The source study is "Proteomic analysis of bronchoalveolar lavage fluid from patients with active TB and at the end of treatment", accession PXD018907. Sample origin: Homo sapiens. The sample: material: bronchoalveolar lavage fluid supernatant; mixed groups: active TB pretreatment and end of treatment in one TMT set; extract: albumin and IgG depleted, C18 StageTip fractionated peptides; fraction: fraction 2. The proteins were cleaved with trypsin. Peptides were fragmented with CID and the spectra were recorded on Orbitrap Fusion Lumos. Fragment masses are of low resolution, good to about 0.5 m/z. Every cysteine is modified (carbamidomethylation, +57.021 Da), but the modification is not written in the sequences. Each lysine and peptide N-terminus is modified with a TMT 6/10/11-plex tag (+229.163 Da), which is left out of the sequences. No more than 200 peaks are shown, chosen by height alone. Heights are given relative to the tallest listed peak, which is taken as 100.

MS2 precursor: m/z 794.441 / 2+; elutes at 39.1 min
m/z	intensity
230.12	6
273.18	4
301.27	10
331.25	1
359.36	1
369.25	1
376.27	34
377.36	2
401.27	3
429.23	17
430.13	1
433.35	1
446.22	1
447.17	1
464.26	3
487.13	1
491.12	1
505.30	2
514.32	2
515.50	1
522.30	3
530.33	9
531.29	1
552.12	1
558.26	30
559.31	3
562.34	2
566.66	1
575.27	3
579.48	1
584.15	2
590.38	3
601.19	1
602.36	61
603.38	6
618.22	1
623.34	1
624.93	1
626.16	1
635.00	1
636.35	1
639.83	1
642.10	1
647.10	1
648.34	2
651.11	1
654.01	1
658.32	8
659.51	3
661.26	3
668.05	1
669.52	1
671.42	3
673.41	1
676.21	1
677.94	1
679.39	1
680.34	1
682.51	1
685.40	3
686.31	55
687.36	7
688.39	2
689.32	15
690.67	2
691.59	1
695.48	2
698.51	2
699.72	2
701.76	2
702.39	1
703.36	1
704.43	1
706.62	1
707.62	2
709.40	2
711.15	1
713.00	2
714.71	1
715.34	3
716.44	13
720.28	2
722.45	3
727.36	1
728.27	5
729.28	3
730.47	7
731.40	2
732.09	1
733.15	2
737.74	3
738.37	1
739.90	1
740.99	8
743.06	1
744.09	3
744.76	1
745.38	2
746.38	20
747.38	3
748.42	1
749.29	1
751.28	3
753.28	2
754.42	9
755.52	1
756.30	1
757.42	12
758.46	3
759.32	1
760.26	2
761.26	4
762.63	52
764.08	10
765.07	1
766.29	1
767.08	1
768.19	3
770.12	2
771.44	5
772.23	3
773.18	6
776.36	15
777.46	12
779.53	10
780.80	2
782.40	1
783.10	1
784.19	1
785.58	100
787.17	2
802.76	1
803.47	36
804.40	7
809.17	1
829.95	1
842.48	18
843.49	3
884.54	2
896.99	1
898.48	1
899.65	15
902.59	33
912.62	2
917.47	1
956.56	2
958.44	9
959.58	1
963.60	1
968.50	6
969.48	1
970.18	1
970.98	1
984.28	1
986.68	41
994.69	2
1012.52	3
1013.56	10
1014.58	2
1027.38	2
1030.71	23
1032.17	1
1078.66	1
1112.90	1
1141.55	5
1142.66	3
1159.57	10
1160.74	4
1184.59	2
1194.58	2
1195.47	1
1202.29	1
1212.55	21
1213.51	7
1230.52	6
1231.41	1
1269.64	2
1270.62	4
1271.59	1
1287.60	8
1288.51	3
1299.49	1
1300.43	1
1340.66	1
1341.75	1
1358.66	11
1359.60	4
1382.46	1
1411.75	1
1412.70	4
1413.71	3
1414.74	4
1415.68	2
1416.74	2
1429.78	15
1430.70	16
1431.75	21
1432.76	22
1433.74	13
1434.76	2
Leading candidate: AQEQVGGSPEK (almost certain, 99%)
PTMs: only the fixed ones
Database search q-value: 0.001
Termini: one end was not made by the enzyme
Residues whose order the peaks leave open: P9-E10
What each peak is: 273.18 is a1; 301.27 is b1; 376.27 is y1; 377.36 is y1 13C; 401.27 is a2; 429.23 is b2; 430.13 is b2 13C; 530.33 is a3; 558.26 is b3; 559.31 is b3 13C; 602.36 is y3; 603.38 is y3 13C; 658.32 is a4; 671.42 is y4-H2O; 686.31 is b4; 687.36 is b4 13C; 689.32 is y4; 746.38 is y5; 747.38 is y5 13C; 757.42 is a5; 785.58 is prec-H2O^2; 803.47 is y6; 804.40 is y6 13C; 842.48 is b6; 843.49 is b6 13C; 902.59 is y7; 968.50 is b8-H2O; 986.68 is b8; 1012.52 is y8-H2O; 1013.56 is y8-NH3; 1014.58 is y8-NH3 13C; 1030.71 is y8; 1141.55 is y9-H2O; 1159.57 is y9; 1160.74 is y9 13C; 1212.55 is b10; 1213.51 is b10 13C; 1269.64 is y10-H2O; 1270.62 is y10-NH3; 1271.59 is y10-NH3 13C; 1287.60 is y10; 1288.51 is y10 13C